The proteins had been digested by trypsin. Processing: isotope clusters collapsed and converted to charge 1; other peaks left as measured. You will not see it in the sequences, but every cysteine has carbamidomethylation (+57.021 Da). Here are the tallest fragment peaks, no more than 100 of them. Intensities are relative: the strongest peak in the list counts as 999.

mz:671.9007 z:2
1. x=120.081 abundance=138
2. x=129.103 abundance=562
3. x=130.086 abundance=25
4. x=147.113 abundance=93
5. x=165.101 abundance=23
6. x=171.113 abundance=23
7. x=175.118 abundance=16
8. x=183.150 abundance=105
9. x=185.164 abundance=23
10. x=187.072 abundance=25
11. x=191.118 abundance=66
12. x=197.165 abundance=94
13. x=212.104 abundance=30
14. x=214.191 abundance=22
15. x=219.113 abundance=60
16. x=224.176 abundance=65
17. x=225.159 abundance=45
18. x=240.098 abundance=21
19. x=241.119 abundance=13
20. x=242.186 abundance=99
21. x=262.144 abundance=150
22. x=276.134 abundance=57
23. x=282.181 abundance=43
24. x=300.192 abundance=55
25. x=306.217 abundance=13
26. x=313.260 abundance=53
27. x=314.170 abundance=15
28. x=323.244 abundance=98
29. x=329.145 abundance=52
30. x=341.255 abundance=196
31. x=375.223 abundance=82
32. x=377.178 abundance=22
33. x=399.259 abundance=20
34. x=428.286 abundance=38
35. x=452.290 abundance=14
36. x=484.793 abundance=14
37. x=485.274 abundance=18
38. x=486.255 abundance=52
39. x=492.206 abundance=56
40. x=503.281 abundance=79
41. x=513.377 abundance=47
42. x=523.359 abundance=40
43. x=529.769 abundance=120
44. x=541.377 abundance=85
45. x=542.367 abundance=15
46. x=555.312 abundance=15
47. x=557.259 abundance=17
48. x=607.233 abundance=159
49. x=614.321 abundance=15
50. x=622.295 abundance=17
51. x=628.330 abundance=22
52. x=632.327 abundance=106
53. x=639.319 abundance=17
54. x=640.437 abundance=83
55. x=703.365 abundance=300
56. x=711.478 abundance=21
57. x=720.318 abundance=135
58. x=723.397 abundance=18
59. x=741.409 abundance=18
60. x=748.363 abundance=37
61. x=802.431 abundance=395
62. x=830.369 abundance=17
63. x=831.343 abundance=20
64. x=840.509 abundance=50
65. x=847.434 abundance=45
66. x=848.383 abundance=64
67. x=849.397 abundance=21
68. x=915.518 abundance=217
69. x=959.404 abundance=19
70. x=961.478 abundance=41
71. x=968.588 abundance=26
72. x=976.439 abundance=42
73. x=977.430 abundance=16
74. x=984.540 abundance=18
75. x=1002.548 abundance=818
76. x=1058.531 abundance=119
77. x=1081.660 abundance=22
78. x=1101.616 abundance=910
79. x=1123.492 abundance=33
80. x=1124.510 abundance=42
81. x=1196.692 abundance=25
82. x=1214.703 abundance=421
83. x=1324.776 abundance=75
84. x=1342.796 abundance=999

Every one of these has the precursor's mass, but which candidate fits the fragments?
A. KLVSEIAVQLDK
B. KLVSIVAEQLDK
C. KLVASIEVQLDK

Candidate B. Matched b and y ion counts: 16 for A, 22 for B and 14 for C.

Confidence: almost certain
What each peak is: 1342.80: parent | 1101.62: y10 | 1002.55: y9 | 129.10: y1-H2O | 1214.70: y11 | 802.43: y7 | 703.37: y6 | 915.52: y8 | 341.26: b3 | 262.14: y2 | 632.33: y5 | 242.19: b2 | 323.24: b3-H2O | 147.11: y1 | 541.38: b5 | 640.44: b6 | 375.22: y3 | 503.28: y4 | 224.18: b2-H2O | 300.19: int LVS | 313.26: a3 | 486.26: y4-NH3 | 329.15: int AEQ | 840.51: b8 | 513.38: a5 | 225.16: b2-NH3 | 282.18: int LVS-H2O | 523.36: b5-H2O | 428.29: b4 | 968.59: b9 | 1196.69: b11 | 130.09: y1-NH3 | 171.11: int VA | 1081.66: b10 | 214.19: a2 | 711.48: b7 | 399.26: int VSIV | 485.27: y4-H2O | 984.54: y9-H2O | 614.32: y5-H2O | 484.79: b9²⁺